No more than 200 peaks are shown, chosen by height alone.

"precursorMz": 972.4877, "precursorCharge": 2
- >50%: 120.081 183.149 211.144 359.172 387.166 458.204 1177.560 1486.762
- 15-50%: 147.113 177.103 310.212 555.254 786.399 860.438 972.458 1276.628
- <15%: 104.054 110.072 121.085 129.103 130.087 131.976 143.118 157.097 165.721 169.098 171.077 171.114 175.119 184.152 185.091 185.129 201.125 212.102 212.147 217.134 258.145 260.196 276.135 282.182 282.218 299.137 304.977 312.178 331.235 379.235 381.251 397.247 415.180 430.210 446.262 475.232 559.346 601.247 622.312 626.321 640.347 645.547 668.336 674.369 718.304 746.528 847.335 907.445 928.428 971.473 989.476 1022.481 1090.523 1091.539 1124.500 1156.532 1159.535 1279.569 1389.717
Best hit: [-17.0265]-QAGFAPLVSTEGEDLDAIK [firm]
PTMs: cyclisation to pyroglutamate on the N-terminus; Chemical formula: C86H134N20O31; Calculated monoisotopic mass: 1942.9524 Da; Mass error: +4.3 ppm; Protein: Transcriptional dual regulator GltC (gltC, P20668); Protein positions: 211-229; Taxon: Bacillus subtilis
Identified fragments: 147.113 [y(1)], 260.196 [y(2)], 331.235 [y(3)], 446.262 [y(4)], 559.346 [y(5)], 674.369 [y(6)], 860.438 [y(8)], 989.476 [y(9)], 1090.523 [y(10)], 1177.560 [y(11)], 1276.628 [y(12)], 1389.717 [y(13)], 1486.762 [y(14)], 387.166 [b(4)], 458.204 [b(5)], 555.254 [b(6)], 668.336 [b(7)], 129.103 [y(1)-H2O], 130.087 [y(1)-NH3], 786.399 [y(7)-NH3], 1159.535 [y(11)-H2O], 212.102 [a(3)], 359.172 [a(4)], 430.210 [a(5)], 640.347 [a(7)], 169.098 [AP internal], 183.149 [PL-CO internal], 185.129 [AI internal], 211.144 [PL internal], 276.135 [AGF internal], 282.182 [APL internal], 310.212 [PLV internal], 381.251 [APLV internal], 397.247 [PLVS internal], 415.180 [GEDL internal], 120.081 [Imm-F], 121.085 [Imm-F 13C], 184.152 [PL-CO internal 13C], 212.147 [PL internal 13C]

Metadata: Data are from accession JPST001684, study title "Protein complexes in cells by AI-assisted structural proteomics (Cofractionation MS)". The sample derives from Bacillus subtilis subsp. subtilis str. 168. Sample conditions: strain: 168. The digest was prepared with trypsin. The data come from Q Exactive.